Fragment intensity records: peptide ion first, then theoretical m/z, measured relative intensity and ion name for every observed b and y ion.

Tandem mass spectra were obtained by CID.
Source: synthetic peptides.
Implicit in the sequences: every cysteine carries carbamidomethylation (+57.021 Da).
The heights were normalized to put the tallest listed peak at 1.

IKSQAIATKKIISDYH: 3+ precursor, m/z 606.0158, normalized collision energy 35
1359.763 : 0.01 y12
1288.726 : 0.01 y11
1182.757 : 0.01 b11
1175.642 : 0.01 y10
1104.605 : 0.01 y9
1069.673 : 0.01 b10
1003.557 : 0.01 y8
941.578 : 0.04 b9
875.462 : 0.03 y7
851.978 : 0.05 y15^2
830.985 : 0.18 b15^2
813.483 : 0.02 b8
787.930 : 1.00 y14^2
749.454 : 0.62 b14^2
747.367 : 0.07 y6
744.414 : 0.06 y13^2
712.435 : 0.02 b7
691.940 : 0.01 b13^2
680.385 : 0.03 y12^2
648.424 : 0.06 b12^2
644.867 : 0.02 y11^2
641.398 : 0.02 b6
634.283 : 0.06 y5
591.882 : 0.06 b11^2
588.325 : 0.07 y10^2
552.806 : 0.03 y9^2
535.340 : 0.06 b10^2
528.314 : 0.02 b5
521.199 : 0.06 y4
502.282 : 0.02 y8^2
471.293 : 0.01 b9^2
457.277 : 0.01 b4
438.235 : 0.04 y7^2
434.167 : 0.01 y3
407.245 : 0.01 b8^2
374.187 : 0.01 y6^2
329.218 : 0.01 b3
321.203 : 0.01 b6^2
319.140 : 0.21 y2
261.103 : 0.01 y4^2
242.186 : 0.04 b2
229.142 : 0.01 b4^2
217.587 : 0.01 y3^2

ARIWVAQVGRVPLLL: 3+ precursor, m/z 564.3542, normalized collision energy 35
1065.678 : 0.01 y10
994.641 : 0.01 y9
981.563 : 0.01 b9
924.541 : 0.01 b8
866.582 : 0.03 y8
825.473 : 0.02 b7
810.509 : 0.01 y14^2
780.480 : 1.00 b14^2
767.514 : 0.07 y7
732.458 : 0.01 y13^2
723.938 : 0.46 b13^2
710.492 : 0.01 y6
697.414 : 0.02 b6
675.916 : 0.01 y12^2
667.396 : 0.01 b12^2
626.377 : 0.02 b5
618.870 : 0.31 b11^2
582.877 : 0.01 y11^2
569.336 : 0.01 b10^2
554.391 : 0.03 y5
527.309 : 0.02 b4
491.285 : 0.02 b9^2
462.774 : 0.08 b8^2
455.323 : 0.10 y4
433.795 : 0.03 y8^2
413.240 : 0.03 b7^2
384.261 : 0.01 y7^2
358.270 : 0.01 y3
349.211 : 0.01 b6^2
341.230 : 0.01 b3
313.692 : 0.01 b5^2
245.186 : 0.03 y2
228.146 : 0.01 b2
171.118 : 0.01 b3^2

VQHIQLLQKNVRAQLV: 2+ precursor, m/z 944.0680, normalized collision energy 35
1660.002 : 0.02 y14
1656.966 : 0.01 b14
1528.907 : 0.01 b13
1522.943 : 0.11 y13
1457.870 : 0.01 b12
1409.859 : 0.34 y12
1301.769 : 0.13 b11
1281.800 : 0.22 y11
1202.700 : 0.03 b10
1168.716 : 0.32 y10
1088.657 : 0.11 b9
1055.632 : 0.39 y9
960.562 : 0.16 b8
927.573 : 0.35 y8
894.534 : 0.21 y15^2
885.529 : 0.64 b15^2
832.504 : 0.27 b7
830.504 : 1.00 y14^2
828.986 : 0.48 b14^2
799.478 : 0.38 y7
764.957 : 0.11 b13^2
761.975 : 0.11 y13^2
729.439 : 0.17 b12^2
719.420 : 0.25 b6
705.433 : 0.05 y12^2
685.436 : 0.14 y6
651.388 : 0.02 b11^2
641.404 : 0.01 y11^2
606.336 : 0.11 b5
601.854 : 0.01 b10^2
586.367 : 0.22 y5
528.320 : 0.01 y9^2
478.277 : 0.12 b4
464.290 : 0.01 y8^2
430.266 : 0.01 y4
365.193 : 0.15 b3
359.229 : 0.01 y3

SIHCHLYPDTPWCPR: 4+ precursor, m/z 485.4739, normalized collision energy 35
1304.609 : 0.01 y10
1224.547 : 0.01 b10
931.409 : 0.01 y7
926.424 : 0.01 y14^2
911.419 : 0.06 b7
834.358 : 0.01 b13^2
816.382 : 0.01 y6
801.353 : 0.01 y12^2
754.343 : 0.07 b12^2
748.356 : 0.02 b6
721.338 : 0.01 y11^2
715.334 : 0.10 y5
661.303 : 0.17 b11^2
652.808 : 0.11 y10^2
618.282 : 0.22 y4
617.952 : 0.22 y14^3
612.777 : 1.00 b10^2
596.266 : 0.02 y9^2
580.257 : 0.04 y13^3
562.253 : 0.18 b9^2
556.575 : 0.18 b13^3
534.571 : 0.01 y12^3
514.735 : 0.02 y8^2
504.740 : 0.02 b8^2
503.231 : 0.50 b12^3
498.213 : 0.02 b4
481.228 : 0.01 y11^3
466.208 : 0.06 y7^2
456.213 : 0.03 b7^2
441.205 : 0.08 b11^3
432.202 : 0.63 y3
408.854 : 0.02 b10^3
408.695 : 0.02 y6^2
375.171 : 0.01 b9^3
374.682 : 0.02 b6^2
358.171 : 0.81 y5^2
338.182 : 0.02 b3
318.140 : 0.01 b5^2
272.172 : 0.22 y2
250.123 : 0.01 b6^3
216.605 : 0.04 y3^2
212.429 : 0.01 b5^3
201.123 : 0.03 b2
175.119 : 0.03 y1
136.589 : 0.01 y2^2

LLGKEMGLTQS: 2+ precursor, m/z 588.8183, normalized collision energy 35
1071.587 : 0.07 b10
1063.545 : 0.02 y10
950.461 : 1.00 y9
943.528 : 0.43 b9
893.440 : 0.03 y8
842.480 : 0.92 b8
765.345 : 0.06 y7
729.396 : 0.11 b7
672.375 : 0.55 b6
636.302 : 0.08 y6
541.334 : 0.10 b5
536.297 : 0.72 b10^2
532.276 : 0.15 y10^2
505.262 : 0.31 y5
475.734 : 0.07 y9^2
472.268 : 0.13 b9^2
448.240 : 0.04 y4
447.223 : 0.02 y8^2
421.744 : 0.01 b8^2
412.292 : 0.06 b4
365.202 : 0.01 b7^2
335.156 : 0.37 y3
284.197 : 0.03 b3
271.171 : 0.01 b5^2
234.108 : 0.12 y2
227.175 : 0.23 b2